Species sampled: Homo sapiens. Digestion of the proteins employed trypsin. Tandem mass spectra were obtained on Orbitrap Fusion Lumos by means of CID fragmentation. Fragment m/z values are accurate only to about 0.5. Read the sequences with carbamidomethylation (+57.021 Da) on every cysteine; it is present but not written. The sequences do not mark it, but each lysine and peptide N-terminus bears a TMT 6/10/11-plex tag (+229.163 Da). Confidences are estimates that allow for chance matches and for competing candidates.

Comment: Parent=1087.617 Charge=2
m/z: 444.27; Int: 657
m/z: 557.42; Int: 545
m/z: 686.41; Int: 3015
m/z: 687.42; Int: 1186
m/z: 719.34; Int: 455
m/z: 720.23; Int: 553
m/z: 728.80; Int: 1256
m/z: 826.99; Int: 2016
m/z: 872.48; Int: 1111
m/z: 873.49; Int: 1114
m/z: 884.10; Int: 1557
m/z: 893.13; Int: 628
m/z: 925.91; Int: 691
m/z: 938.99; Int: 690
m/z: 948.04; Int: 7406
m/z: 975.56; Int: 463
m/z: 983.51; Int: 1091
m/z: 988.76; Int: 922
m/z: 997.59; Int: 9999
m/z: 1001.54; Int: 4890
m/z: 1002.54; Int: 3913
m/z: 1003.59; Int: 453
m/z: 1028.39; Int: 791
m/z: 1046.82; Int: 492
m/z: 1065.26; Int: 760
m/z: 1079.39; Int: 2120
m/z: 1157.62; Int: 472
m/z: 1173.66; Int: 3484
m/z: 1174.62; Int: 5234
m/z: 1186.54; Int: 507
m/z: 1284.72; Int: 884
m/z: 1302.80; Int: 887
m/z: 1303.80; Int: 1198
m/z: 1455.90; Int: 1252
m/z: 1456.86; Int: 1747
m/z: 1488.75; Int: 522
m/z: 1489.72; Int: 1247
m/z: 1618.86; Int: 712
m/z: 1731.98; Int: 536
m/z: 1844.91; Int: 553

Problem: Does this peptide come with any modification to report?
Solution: Modifications to report: none.

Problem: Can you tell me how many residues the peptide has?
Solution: It contains 14 residues.

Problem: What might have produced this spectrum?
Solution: TILEWEPKPVNQVY, probability 0.99

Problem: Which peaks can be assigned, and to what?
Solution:
m/z 719.34: y6
m/z 1173.66: y8
m/z 1302.80: y9
m/z 1488.75: y10
m/z 444.27: b2
m/z 557.42: b3
m/z 686.41: b4
m/z 872.48: b5
m/z 1001.54: b6
m/z 1455.90: b8
m/z 826.99: b10^2
m/z 948.04: b12^2
m/z 1284.72: y9-18
m/z 983.51: b6-18
m/z 687.42: b4+i
m/z 1002.54: b6+i

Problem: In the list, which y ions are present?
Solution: y6, y8, y9 and y10.

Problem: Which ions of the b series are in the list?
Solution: b2, b3, b4, b5, b6, b8, b10 and b12.